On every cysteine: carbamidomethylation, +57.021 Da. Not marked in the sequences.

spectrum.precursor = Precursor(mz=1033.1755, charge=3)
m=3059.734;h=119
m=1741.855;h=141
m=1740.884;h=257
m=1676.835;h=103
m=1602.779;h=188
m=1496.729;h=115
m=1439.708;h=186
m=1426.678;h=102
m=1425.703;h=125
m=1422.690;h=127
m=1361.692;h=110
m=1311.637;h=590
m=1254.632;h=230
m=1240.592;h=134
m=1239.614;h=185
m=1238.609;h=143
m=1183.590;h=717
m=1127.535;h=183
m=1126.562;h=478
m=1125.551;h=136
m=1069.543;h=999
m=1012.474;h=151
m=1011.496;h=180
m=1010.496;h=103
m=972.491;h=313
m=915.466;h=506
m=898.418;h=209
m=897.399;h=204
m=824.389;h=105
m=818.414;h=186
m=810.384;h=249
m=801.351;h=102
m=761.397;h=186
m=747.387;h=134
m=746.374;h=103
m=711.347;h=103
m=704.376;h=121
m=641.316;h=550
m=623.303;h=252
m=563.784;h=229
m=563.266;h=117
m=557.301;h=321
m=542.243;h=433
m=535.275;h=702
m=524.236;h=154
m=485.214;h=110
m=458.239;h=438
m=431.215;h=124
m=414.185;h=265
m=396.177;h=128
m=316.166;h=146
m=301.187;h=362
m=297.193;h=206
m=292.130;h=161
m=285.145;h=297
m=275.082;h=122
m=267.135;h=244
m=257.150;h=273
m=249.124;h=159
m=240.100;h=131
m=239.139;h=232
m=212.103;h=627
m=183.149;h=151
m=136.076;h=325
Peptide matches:
  [+42.0106]-ELEQVCNPIISGLYQGAGGPGPGGFGAQGPK (confidence 0.75)
Neutral mass: 3096.505 Da
Peaks accounted for:
y3 +GPK	301.187
y6 +GAQ	557.301
y7 +F	704.376
y8 +G	761.397
y9 +G	818.414
y10 +P	915.466
y10²⁺	458.239
y11 +G	972.491
y12 +P	1069.543
y12²⁺	535.275
y13 +G	1126.562
y13²⁺	563.784
y14 +G	1183.590
y15 +A	1254.632
y16 +G	1311.637
y17 +Q	1439.708
y18 +Y	1602.779
b2 +[+42.0106]-EL	285.145
b3 +E	414.185
b4 +Q	542.243
b5 +V	641.316
b6 +C	801.351
b10	1238.609
y17-NH3	1422.690
b2-H2O	267.135
b3-H2O	396.177
b4-H2O	524.236
b5-H2O	623.303
a2	257.150
int NP	212.103
int CN	275.082
int YQ	292.130
imm Y	136.076
b10 isotope	1239.614

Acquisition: Proteins were proteolysed with trypsin. Peptide fragmentation: HCD.